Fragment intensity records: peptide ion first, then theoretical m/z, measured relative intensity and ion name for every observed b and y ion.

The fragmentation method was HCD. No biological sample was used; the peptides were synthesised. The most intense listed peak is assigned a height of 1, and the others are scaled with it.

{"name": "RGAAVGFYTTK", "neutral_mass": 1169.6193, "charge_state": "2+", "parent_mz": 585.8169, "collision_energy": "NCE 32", "peaks": [[147.113, 0.600, "y1"], [248.160, 0.720, "y2"], [256.651, 0.020, "b6 2+"], [285.167, 0.010, "b3"], [330.185, 0.090, "b7 2+"], [349.208, 0.400, "y3"], [356.204, 0.060, "b4"], [411.716, 0.040, "b8 2+"], [455.272, 0.150, "b5"], [462.240, 0.130, "b9 2+"], [512.294, 0.420, "b6"], [659.362, 1.000, "b7"], [716.361, 0.080, "y6"], [815.430, 0.020, "y7"], [822.426, 0.630, "b8"], [923.473, 0.420, "b9"], [1014.525, 0.040, "y10"], [1024.521, 0.250, "b10"]]}

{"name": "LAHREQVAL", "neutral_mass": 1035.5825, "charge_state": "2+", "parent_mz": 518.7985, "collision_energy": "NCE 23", "peaks": [[132.102, 0.060, "y1"], [185.128, 0.030, "b2"], [203.139, 0.140, "y2"], [302.207, 0.040, "y3"], [322.187, 0.040, "b3"], [368.198, 0.180, "b6 2+"], [417.733, 0.800, "b7 2+"], [426.738, 0.460, "y7 2+"], [453.251, 1.000, "b8 2+"], [462.257, 0.160, "y8 2+"], [478.288, 0.030, "b4"], [607.331, 0.020, "b5"], [715.410, 0.050, "y6"], [735.390, 0.100, "b6"], [834.458, 0.160, "b7"], [852.469, 0.090, "y7"], [905.495, 0.070, "b8"], [923.506, 0.040, "y8"]]}

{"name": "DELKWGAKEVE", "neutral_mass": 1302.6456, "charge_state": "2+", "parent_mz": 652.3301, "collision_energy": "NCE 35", "peaks": [[148.060, 0.700, "y1"], [245.077, 1.000, "b2"], [247.129, 0.310, "y2"], [358.161, 0.160, "b3"], [376.171, 0.020, "y3"], [464.748, 0.040, "b8 2+"], [473.753, 0.110, "y8 2+"], [486.256, 0.070, "b4"], [504.266, 0.140, "y4"], [529.269, 0.290, "b9 2+"], [530.295, 0.090, "y9 2+"], [575.304, 0.060, "y5"], [578.803, 0.140, "b10 2+"], [594.817, 0.040, "y10 2+"], [632.325, 0.230, "y6"], [672.335, 0.160, "b5"], [729.357, 0.050, "b6"], [800.394, 0.120, "b7"], [818.404, 0.320, "y7"], [928.489, 0.060, "b8"], [946.499, 0.120, "y8"], [1057.531, 0.060, "b9"], [1059.583, 0.030, "y9"]]}

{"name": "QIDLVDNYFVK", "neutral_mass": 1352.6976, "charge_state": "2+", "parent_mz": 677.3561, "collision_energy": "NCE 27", "peaks": [[147.113, 0.180, "y1"], [242.150, 0.200, "b2"], [246.181, 0.130, "y2"], [357.177, 0.110, "b3"], [393.250, 0.130, "y3"], [442.729, 0.020, "y7 2+"], [470.261, 0.060, "b4"], [499.271, 0.020, "y8 2+"], [556.313, 0.070, "y4"], [569.329, 0.010, "b5"], [670.356, 0.240, "y5"], [785.383, 1.000, "y6"], [884.451, 0.890, "y7"], [997.535, 0.210, "y8"], [1112.562, 0.850, "y9"], [1225.646, 0.050, "y10"]]}

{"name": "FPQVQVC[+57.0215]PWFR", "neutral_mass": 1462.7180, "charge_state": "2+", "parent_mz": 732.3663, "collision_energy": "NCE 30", "peaks": [[175.119, 0.090, "y1"], [245.128, 0.180, "b2"], [322.187, 0.050, "y2"], [373.187, 0.280, "b3"], [472.255, 0.200, "b4"], [508.267, 0.030, "y3"], [600.314, 0.110, "b5"], [605.319, 0.440, "y4"], [610.306, 0.050, "y9 2+"], [658.832, 0.970, "y10 2+"], [699.382, 0.080, "b6"], [765.350, 0.580, "y5"], [859.413, 0.050, "b7"], [864.419, 0.530, "y6"], [992.477, 1.000, "y7"], [1091.546, 0.760, "y8"], [1219.604, 0.470, "y9"], [1316.657, 0.040, "y10"]]}

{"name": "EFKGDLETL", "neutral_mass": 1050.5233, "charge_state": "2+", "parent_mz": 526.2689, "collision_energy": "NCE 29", "peaks": [[132.102, 0.670, "y1"], [233.150, 1.000, "y2"], [277.118, 0.050, "b2"], [362.192, 0.020, "y3"], [405.213, 0.020, "b3"], [410.198, 0.020, "b7 2+"], [462.235, 0.020, "b4"], [577.262, 0.070, "b5"], [690.346, 0.140, "b6"], [775.420, 0.140, "y7"], [819.388, 0.490, "b7"], [920.436, 0.270, "b8"], [922.488, 0.020, "y8"]]}

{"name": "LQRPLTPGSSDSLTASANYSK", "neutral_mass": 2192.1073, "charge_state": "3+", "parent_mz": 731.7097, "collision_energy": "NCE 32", "peaks": [[147.113, 0.060, "y1"], [199.108, 0.020, "y3 2+"], [234.145, 0.150, "y2"], [242.150, 0.080, "b2"], [355.221, 0.020, "b6 2+"], [397.208, 0.170, "y3"], [398.251, 0.190, "b3"], [403.748, 0.010, "b7 2+"], [421.206, 0.010, "y8 2+"], [432.259, 0.050, "b8 2+"], [475.775, 0.080, "b9 2+"], [495.304, 0.010, "b4"], [511.251, 0.170, "y4"], [519.291, 0.010, "b10 2+"], [576.804, 0.080, "b11 2+"], [582.288, 0.190, "y5"], [608.388, 0.170, "b5"], [620.320, 0.150, "b12 2+"], [669.320, 0.570, "y6"], [676.862, 0.050, "b13 2+"], [709.436, 0.960, "b6"], [727.386, 0.060, "b14 2+"], [740.357, 0.620, "y7"], [742.847, 0.120, "y15 2+"], [762.904, 0.010, "b15 2+"], [793.371, 0.020, "y16 2+"], [841.405, 1.000, "y8"], [863.510, 0.160, "b8"], [950.542, 0.130, "b9"], [954.489, 0.160, "y9"], [976.490, 0.020, "y19 2+"], [980.492, 0.020, "b19 2+"], [1037.574, 0.050, "b10"], [1041.521, 0.180, "y10"], [1152.601, 0.170, "b11"], [1156.548, 0.060, "y11"], [1239.633, 0.120, "b12"], [1243.580, 0.030, "y12"], [1330.612, 0.020, "y13"], [1352.717, 0.040, "b13"], [1387.634, 0.020, "y14"], [1484.686, 0.020, "y15"]]}

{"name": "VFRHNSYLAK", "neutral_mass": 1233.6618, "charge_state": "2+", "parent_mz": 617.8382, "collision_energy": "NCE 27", "peaks": [[147.113, 0.714, "y1"], [218.150, 0.714, "y2"], [331.234, 0.286, "y3"], [371.193, 0.365, "b6 2+"], [403.245, 0.111, "b3"], [452.725, 0.778, "b7 2+"], [494.297, 0.111, "y4"], [509.267, 1.000, "b8 2+"], [544.785, 0.793, "b9 2+"], [581.329, 0.095, "y5"], [654.347, 0.095, "b5"], [695.372, 0.095, "y6"], [741.379, 0.111, "b6"], [832.431, 0.206, "y7"], [904.442, 0.381, "b7"], [1017.526, 0.857, "b8"], [1088.564, 0.778, "b9"]]}

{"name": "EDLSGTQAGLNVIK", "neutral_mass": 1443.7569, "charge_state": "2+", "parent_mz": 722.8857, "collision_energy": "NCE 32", "peaks": [[147.113, 0.230, "y1"], [245.077, 1.000, "b2"], [260.197, 0.260, "y2"], [358.161, 0.200, "b3"], [359.265, 0.100, "y3"], [421.758, 0.020, "y8 2+"], [445.193, 0.090, "b4"], [472.282, 0.020, "y9 2+"], [473.308, 0.270, "y4"], [502.214, 0.030, "b5"], [586.392, 0.080, "y5"], [600.851, 0.020, "y12 2+"], [603.262, 0.030, "b6"], [643.414, 0.550, "y6"], [714.451, 0.590, "y7"], [731.321, 0.020, "b7"], [802.358, 0.020, "b8"], [842.509, 0.260, "y8"], [859.379, 0.010, "b9"], [943.557, 0.210, "y9"], [1000.579, 0.580, "y10"], [1087.611, 0.560, "y11"], [1185.575, 0.010, "b12"], [1200.695, 0.050, "y12"]]}

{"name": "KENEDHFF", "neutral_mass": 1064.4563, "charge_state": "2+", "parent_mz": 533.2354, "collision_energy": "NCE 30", "peaks": [[166.086, 0.709, "y1"], [258.145, 0.051, "b2"], [313.155, 0.582, "y2"], [372.188, 0.025, "b3"], [377.162, 0.924, "b6 2+"], [450.214, 0.127, "y3"], [450.696, 0.430, "b7 2+"], [565.241, 0.114, "y4"], [616.257, 0.240, "b5"], [694.283, 0.051, "y5"], [753.316, 1.000, "b6"], [808.326, 0.253, "y6"], [937.369, 0.342, "y7"]]}

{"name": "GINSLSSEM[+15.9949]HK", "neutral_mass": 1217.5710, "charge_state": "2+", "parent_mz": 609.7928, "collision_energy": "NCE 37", "peaks": [[147.113, 0.100, "y1"], [171.113, 0.510, "b2"], [284.172, 0.450, "y2"], [285.156, 0.210, "b3"], [367.661, 0.040, "y6 2+"], [372.188, 0.180, "b4"], [424.203, 0.050, "y7 2+"], [431.207, 0.190, "y3"], [467.719, 0.050, "y8 2+"], [524.740, 0.070, "y9 2+"], [581.282, 0.020, "y10 2+"], [647.282, 0.280, "y5"], [734.314, 1.000, "y6"], [847.398, 0.270, "y7"], [934.430, 0.190, "y8"], [935.414, 0.060, "b9"], [1048.473, 0.150, "y9"]]}

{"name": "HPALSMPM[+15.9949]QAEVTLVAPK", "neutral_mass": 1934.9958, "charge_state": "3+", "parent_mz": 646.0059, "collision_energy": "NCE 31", "peaks": [[147.113, 0.080, "y1"], [235.119, 0.290, "b2"], [244.166, 0.590, "y2"], [306.156, 0.020, "b3"], [315.203, 0.430, "y3"], [319.160, 0.020, "b6 2+"], [367.686, 0.180, "b7 2+"], [414.271, 0.130, "y4"], [419.240, 0.090, "b4"], [441.204, 0.150, "b8 2+"], [505.233, 0.070, "b9 2+"], [506.272, 0.150, "b5"], [527.355, 0.100, "y5"], [540.752, 0.130, "b10 2+"], [601.826, 0.010, "y11 2+"], [605.273, 0.060, "b11 2+"], [628.403, 0.320, "y6"], [637.313, 1.000, "b6"], [650.352, 0.310, "y12 2+"], [654.807, 0.010, "b12 2+"], [705.331, 0.020, "b13 2+"], [727.471, 0.280, "y7"], [734.365, 0.020, "b7"], [856.514, 0.470, "y8"], [881.401, 0.160, "b8"], [927.551, 0.330, "y9"], [1009.459, 0.040, "b9"], [1055.609, 0.170, "y10"], [1080.496, 0.030, "b10"], [1202.645, 0.020, "y11"], [1209.539, 0.030, "b11"]]}